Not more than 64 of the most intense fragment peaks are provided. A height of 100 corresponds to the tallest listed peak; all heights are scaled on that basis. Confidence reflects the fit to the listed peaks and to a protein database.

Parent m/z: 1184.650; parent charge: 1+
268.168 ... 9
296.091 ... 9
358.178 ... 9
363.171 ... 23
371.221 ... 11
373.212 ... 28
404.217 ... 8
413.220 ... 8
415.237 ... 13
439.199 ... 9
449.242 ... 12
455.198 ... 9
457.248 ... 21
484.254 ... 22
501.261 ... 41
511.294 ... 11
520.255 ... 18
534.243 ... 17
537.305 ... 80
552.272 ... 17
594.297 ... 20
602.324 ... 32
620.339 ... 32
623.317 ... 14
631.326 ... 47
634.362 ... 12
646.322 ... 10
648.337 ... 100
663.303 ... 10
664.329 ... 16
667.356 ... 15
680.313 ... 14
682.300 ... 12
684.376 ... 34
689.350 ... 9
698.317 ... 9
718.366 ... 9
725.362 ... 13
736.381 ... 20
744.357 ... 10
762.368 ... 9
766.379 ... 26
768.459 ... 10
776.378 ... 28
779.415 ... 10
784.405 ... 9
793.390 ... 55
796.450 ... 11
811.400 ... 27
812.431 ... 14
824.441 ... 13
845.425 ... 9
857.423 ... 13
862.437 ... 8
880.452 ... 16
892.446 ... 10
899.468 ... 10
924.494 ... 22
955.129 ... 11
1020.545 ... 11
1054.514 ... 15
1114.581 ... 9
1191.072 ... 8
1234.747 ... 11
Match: ATLSQFYINK
Estimated probability: 0.99
Other candidates: none found
Modifications: none | Calculated mass: 1183.6237 Da | Intensity explained: 42% | Backbone bonds with an ion: 6 of 9 | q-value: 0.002 | Protein: KIF-binding protein (KIFBP, Q96EK5) | Position in protein: 254-263 | Taxon: Homo sapiens | Order not fixed by the main ion series: A1-L3, N9-K10
Annotation: internal-SQF = 363.171, b4+ = 373.212, internal-QFY = 439.199, b5+ = 501.261, y4+ = 537.305, a6+ = 620.339, b6+ = 648.337, y5-NH3+ = 667.356, y5+ = 684.376, b7-H2O+ = 793.390, b7+ = 811.400, y6+ = 812.431, y7+ = 899.468, b8+ = 924.494

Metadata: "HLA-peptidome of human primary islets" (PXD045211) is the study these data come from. This one is from Homo sapiens. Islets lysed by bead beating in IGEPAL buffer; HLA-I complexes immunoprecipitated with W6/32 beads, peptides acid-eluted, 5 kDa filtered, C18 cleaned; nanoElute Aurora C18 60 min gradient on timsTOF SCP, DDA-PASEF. Experimental condition: material: pancreatic islets; clinical group: non-diabetic donor; treatment: none (untreated); extract: HLA class I-bound peptides (W6/32 immunoprecipitation). Was there a digestion step? No, the peptides were measured without protease treatment. The instrument used was timsTOF SCP.